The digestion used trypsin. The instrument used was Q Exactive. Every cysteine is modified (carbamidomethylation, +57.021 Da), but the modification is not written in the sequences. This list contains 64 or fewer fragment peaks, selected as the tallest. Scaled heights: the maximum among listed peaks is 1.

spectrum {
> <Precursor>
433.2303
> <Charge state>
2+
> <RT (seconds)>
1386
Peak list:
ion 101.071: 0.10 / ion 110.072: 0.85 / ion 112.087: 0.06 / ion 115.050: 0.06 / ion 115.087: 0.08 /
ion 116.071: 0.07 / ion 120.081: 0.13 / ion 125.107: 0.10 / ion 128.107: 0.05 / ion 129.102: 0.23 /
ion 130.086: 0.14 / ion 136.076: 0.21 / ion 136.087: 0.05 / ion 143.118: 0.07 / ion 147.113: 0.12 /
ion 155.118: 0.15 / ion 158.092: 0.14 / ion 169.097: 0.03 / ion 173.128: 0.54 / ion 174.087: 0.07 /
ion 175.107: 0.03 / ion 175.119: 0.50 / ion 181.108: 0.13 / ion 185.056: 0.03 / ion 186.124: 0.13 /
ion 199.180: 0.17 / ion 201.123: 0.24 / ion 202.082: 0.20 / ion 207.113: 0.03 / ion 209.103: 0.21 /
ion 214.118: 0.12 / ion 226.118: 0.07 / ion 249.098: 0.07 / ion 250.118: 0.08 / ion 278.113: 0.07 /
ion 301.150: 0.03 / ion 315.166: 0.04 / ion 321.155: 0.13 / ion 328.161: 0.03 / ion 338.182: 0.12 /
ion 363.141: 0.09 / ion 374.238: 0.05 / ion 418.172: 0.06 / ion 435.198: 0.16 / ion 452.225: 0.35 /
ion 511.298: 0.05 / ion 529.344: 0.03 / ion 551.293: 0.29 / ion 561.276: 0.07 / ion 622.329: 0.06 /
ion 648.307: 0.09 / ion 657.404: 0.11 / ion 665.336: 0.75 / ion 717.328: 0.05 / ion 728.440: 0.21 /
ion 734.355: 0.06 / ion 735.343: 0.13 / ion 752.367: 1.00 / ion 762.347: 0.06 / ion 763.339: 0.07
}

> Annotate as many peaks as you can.
175.119 = y1, 338.182 = y2, 452.225 = y3, 551.293 = y4, 665.336 = y5, 752.367 = y6, 201.123 = b2, 315.166 = b3, 158.092 = y1-NH3, 321.155 = y2-NH3, 435.198 = y3-NH3, 648.307 = y5-NH3, 734.355 = y6-H2O, 735.343 = y6-NH3, 173.128 = a2, 174.087 = int SN-CO, 186.124 = int NV-CO, 202.082 = int SN, 214.118 = int NV, 250.118 = int NY-CO, 278.113 = int NY, 301.150 = int SNV, 328.161 = int NVN, 112.087 = immonium R-NH3, 136.076 = immonium Y

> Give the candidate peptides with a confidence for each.
LSNVNYR
ID confidence: 0.99
Close rivals: none

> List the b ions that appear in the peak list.
b2 and b3.

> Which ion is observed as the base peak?
Identity of m/z 752.367: y6 - the last 6 residues (SNVNYR), charge 1+.

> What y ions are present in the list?
y1, y2, y3, y4, y5 and y6.

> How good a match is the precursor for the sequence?
The error is +0.8 ppm, given a calculated m/z of 433.2300.